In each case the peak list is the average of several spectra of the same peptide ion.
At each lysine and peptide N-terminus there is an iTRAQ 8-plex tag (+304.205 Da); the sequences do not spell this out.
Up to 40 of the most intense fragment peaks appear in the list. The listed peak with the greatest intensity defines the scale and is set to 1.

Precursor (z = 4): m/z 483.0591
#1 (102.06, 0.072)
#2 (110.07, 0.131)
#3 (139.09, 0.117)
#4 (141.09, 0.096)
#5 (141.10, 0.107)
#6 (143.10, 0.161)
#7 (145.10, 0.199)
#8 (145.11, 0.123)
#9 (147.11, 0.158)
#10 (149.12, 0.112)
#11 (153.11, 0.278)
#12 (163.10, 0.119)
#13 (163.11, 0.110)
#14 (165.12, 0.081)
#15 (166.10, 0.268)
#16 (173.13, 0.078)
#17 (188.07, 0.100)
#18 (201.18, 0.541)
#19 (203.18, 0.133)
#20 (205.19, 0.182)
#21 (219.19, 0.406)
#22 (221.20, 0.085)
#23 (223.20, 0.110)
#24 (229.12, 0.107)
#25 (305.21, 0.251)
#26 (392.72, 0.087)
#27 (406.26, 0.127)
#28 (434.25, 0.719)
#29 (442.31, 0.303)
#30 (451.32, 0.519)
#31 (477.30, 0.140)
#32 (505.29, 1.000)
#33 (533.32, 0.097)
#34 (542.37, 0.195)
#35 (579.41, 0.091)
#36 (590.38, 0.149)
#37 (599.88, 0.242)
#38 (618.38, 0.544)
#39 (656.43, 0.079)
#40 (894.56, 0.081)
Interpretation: EALLDSLKK (very strong)
Modifications: only the fixed ones; Monoisotopic mass: 1928.2074 Da; Explained intensity: 52%; Backbone bonds with an ion: 7 of 8; From protein: Methylglyoxal reductase DkgA (dkgA, Q46857); Location: 87-95; Species: Escherichia coli; Residues the ladder does not order: S6-L7
Peaks accounted for:
| m/z | ion |
|---|---|
| 451.32 | y1 |
| 442.31 | y2++ |
| 542.37 | y4++ |
| 599.88 | y5++ |
| 656.43 | y6++ |
| 434.25 | b1 |
| 505.29 | b2 |
| 618.38 | b3 |
| 406.26 | a1 |
| 477.30 | a2 |
| 590.38 | a3 |
| 229.12 | LD internal |
| 102.06 | immonium E |
| 305.21 | whole tag |

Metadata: The sample was prepared from Escherichia coli. The method of fragmentation was HCD.